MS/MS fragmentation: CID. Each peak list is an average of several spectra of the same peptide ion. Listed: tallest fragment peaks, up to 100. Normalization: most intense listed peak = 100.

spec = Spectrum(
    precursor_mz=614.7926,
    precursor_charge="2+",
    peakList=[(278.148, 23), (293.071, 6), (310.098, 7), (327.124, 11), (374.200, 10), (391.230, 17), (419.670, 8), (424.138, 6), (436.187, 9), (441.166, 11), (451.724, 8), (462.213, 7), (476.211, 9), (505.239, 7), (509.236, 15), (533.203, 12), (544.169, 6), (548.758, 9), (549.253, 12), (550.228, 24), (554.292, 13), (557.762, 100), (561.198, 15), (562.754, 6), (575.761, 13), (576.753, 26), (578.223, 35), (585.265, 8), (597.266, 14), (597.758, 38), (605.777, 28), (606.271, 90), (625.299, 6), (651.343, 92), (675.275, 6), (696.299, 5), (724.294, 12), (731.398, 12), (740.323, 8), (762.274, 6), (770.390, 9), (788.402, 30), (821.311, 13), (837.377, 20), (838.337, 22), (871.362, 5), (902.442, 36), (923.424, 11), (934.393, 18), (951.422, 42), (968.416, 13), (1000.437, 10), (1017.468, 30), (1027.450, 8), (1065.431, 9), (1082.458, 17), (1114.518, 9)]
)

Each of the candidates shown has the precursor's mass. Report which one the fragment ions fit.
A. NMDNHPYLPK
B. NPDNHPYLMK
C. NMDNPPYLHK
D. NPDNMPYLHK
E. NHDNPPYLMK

Selected: B, NPDNHPYLMK. Tally of matched b and y ions: 3 for A, 20 for B, 3 for C, 10 for D and 13 for E.

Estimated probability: 99%
Fragment matches: {"278.148": "y2", "310.098": "b3-NH3", "327.124": "b3", "374.200": "int. PYL", "391.230": "y3", "419.670": "b7(2+)", "424.138": "b4-NH3", "441.166": "b4", "451.724": "y7(2+)", "476.211": "b8(2+)", "505.239": "int. PYLM", "509.236": "y8(2+)", "548.758": "y9-H2O(2+)", "549.253": "y9-NH3(2+)", "550.228": "a5", "554.292": "y4", "557.762": "y9(2+)", "561.198": "b5-NH3", "578.223": "b5", "605.777": "precursor-H2O(2+)", "606.271": "precursor-NH3(2+)", "651.343": "y5", "675.275": "b6", "724.294": "int. PDNHPY", "788.402": "y6", "821.311": "b7-NH3", "838.337": "b7", "902.442": "y7", "923.424": "a8", "934.393": "b8-NH3", "951.422": "b8", "1000.437": "y8-NH3", "1017.468": "y8", "1065.431": "b9-NH3", "1082.458": "b9", "1114.518": "y9"}